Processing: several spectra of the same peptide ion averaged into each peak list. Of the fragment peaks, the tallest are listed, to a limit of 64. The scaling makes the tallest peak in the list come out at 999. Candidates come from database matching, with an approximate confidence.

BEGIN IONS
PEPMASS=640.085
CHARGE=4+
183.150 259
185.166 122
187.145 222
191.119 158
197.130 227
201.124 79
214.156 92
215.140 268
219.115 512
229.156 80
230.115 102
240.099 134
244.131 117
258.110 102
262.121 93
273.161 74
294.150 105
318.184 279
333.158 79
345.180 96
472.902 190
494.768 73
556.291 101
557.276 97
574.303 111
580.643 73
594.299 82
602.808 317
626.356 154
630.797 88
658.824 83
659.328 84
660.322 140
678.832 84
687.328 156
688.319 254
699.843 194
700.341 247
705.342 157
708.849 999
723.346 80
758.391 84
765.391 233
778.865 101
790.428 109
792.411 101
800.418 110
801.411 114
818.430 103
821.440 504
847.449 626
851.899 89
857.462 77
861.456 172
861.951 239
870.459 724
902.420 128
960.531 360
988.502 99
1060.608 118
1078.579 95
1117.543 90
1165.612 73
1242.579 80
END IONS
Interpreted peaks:
  494.768 y8²⁺
  602.808 y10²⁺ +SE
  660.322 y11²⁺ +D
  708.849 y12²⁺ +P
  472.902 y12³⁺
  765.391 y13²⁺ +L
  870.459 y15²⁺ +PL
  580.643 y15³⁺
  574.303 b5
  705.342 b6 +M
  818.430 b7 +L
  594.299 y10-NH3²⁺
  699.843 y12-H2O²⁺
  700.341 y12-NH3²⁺
  861.456 y15-H2O²⁺
  861.951 y15-NH3²⁺
  556.291 b5-H2O
  557.276 b5-NH3
  687.328 b6-H2O
  688.319 b6-NH3
  800.418 b7-H2O
  214.156 a2
  790.428 a7
  191.119 int AF-CO
  219.115 int AF
  244.131 int GSV
  262.121 int FN
  333.158 int AFN
  801.411 b7-H2O M+1
Proposed peptides:
  QLAFNMLPLLPDSEGSVREERR, probability 90%
Modifications: none; Monoisotopic mass: 2556.3119 Da; Share of listed intensity explained: 53%; Protein match: USG-1 protein (usg, P08390); Residues the ladder does not order: Q1-N5, P8-L9, S13-E14, G15-R22

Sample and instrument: The sample originates from Escherichia coli. Fragmentation was carried out by HCD.